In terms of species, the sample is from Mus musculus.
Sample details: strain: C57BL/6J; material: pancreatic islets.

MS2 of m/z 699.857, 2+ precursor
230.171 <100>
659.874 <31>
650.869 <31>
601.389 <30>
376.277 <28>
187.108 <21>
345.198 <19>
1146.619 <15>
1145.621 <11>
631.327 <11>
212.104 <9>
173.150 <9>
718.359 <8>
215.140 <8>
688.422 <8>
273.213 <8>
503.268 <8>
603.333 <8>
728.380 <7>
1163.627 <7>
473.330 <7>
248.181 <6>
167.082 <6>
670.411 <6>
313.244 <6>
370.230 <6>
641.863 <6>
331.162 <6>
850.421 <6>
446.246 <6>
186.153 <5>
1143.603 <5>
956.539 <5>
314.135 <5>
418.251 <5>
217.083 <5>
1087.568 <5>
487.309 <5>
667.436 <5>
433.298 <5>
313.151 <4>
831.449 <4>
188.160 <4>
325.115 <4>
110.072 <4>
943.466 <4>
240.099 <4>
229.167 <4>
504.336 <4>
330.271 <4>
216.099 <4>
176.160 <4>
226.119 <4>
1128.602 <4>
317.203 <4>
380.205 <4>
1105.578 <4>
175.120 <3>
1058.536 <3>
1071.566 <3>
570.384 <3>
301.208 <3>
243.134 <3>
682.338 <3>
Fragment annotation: 376.277: y1 +K[TMT6plex]; 504.336: y2 +Q; 601.389: y3 +P; 345.198: b1 +[TMT6plex]-D; 446.246: b2 +T; 503.268: b3 +G; 631.327: b4 +Q; 487.309: y2-NH3; 670.411: y4-H3PO4; 956.539: y7-H3PO4; 317.203: a1; 418.251: a2; 603.333: a4; 650.869: p-H3PO4 2+; 230.171: whole tag
Likeliest peptide: [TMT6plex]-DTGQS[Phospho]PQK[TMT6plex]
Match probability: 99%
Chemical formula: C50[13C]8H98N13[15N]2O22P | Calculated mass: 1397.6958 Da | Bond coverage: 7 of 7 | Protein match: Signal-induced proliferation-associated 1-like protein 3 (Sipa1l3, G3X9J0) | Residues: 1524-1531 | Measured neutral mass: 1397.699 Da